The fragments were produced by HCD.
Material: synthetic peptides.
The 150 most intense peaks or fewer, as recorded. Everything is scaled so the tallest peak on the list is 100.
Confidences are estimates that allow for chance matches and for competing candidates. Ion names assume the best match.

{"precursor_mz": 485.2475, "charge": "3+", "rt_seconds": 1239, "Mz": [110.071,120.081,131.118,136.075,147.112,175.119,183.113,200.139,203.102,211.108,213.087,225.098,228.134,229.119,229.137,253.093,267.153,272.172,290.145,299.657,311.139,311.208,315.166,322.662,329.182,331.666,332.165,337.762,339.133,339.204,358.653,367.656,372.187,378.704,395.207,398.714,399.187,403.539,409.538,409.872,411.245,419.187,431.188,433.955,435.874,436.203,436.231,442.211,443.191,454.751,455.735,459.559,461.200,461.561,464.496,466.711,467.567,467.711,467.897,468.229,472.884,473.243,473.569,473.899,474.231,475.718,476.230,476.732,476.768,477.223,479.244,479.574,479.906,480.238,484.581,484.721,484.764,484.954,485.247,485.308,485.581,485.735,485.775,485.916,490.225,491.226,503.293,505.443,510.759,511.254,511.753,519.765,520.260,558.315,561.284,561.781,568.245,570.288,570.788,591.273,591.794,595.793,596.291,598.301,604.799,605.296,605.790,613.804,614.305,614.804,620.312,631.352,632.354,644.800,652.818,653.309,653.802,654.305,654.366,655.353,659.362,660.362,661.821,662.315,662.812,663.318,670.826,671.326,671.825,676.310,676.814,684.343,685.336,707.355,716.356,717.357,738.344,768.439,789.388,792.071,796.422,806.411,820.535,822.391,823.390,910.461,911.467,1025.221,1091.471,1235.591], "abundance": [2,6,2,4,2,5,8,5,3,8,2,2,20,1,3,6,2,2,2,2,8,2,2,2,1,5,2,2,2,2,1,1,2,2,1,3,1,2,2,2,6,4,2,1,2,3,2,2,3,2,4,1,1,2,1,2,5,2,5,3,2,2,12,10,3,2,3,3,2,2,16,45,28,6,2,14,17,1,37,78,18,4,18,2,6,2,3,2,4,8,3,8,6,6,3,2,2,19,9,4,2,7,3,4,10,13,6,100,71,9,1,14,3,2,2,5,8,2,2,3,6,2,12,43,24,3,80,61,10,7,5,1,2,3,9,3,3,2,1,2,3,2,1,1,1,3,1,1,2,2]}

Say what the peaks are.
* 175.119 = y1
* 411.245 = y3
* 558.315 = y4
* 659.362 = y5
* 796.422 = y6
* 398.714 = y6²⁺
* 910.461 = y7
* 455.735 = y7²⁺
* 519.765 = y8²⁺
* 570.288 = y9²⁺
* 613.804 = y10²⁺
* 409.538 = y10³⁺
* 670.826 = y11²⁺
* 228.134 = b2
* 315.166 = b3
* 510.759 = y8-H2O²⁺
* 511.254 = y8-NH3²⁺
* 561.284 = y9-H2O²⁺
* 604.799 = y10-H2O²⁺
* 605.296 = y10-NH3²⁺
* 661.821 = y11-H2O²⁺
* 662.315 = y11-NH3²⁺
* 211.108 = b2-NH3
* 399.187 = b4-NH3
* 200.139 = a2
* 479.244 = p-H2O³⁺
* 479.574 = p-NH3³⁺
* 485.247 = p³⁺
* 431.188 = NSTQ internal
* 110.071 = H immonium
* 120.081 = F immonium
* 229.137 = b2 13C
* 409.872 = y10³⁺ 13C
* 479.906 = p-NH3³⁺ 13C
* 480.238 = p-NH3³⁺ 13C2
* 485.581 = p³⁺ 13C
* 485.916 = p³⁺ 13C2
* 511.753 = y8-NH3²⁺ 13C
* 561.781 = y9-H2O²⁺ 13C
* 570.788 = y9²⁺ 13C
* 614.305 = y10²⁺ 13C
* 614.804 = y10²⁺ 13C2
* 660.362 = y5 13C
* 662.812 = y11-NH3²⁺ 13C
* 663.318 = y11-NH3²⁺ 13C2
* 671.326 = y11²⁺ 13C
* 671.825 = y11²⁺ 13C2
* 911.467 = y7 13C

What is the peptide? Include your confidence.
LNSTQNHTFHVR (confident, 99%)